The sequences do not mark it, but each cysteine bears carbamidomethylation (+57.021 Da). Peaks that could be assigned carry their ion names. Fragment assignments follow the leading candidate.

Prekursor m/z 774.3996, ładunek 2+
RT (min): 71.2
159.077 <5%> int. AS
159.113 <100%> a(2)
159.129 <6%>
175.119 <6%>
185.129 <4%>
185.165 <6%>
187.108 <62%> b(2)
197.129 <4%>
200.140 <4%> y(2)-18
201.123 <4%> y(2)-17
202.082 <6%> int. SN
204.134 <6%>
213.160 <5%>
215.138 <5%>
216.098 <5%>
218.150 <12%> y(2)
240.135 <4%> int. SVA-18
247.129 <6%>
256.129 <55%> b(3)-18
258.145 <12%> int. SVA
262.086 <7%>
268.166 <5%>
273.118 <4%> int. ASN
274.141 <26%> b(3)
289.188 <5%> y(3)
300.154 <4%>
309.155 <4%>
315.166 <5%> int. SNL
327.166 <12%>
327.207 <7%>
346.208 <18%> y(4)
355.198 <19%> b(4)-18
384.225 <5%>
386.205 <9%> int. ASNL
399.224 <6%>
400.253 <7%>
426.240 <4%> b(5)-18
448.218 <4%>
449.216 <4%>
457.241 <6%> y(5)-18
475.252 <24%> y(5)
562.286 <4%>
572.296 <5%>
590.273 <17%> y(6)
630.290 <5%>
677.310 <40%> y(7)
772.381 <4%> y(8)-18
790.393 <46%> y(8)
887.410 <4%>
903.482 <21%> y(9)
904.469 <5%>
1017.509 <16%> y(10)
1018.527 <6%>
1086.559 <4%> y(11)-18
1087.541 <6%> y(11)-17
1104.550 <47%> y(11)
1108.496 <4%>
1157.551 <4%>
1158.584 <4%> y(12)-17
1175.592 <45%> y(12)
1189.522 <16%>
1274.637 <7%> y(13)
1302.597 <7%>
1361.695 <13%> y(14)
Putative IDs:
* SVSVASNLLSDEGAAK, probability 0.99
Chemical formula: C64H110N18O26 | Monoisotopic mass: 1546.7839 Da | Error: +0.5 ppm | Intensity explained: 79% | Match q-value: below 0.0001 | Source protein: Methionine synthase (metH, Q1LSA2) | Protein's organism: Cupriavidus metallidurans

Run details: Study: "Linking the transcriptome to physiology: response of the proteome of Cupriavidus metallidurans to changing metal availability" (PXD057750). The sample analysed here came from Cupriavidus metallidurans CH34. The proteins had been digested by trypsin. The mass spectrometer used was Orbitrap Exploris 480, with HCD as the fragmentation method.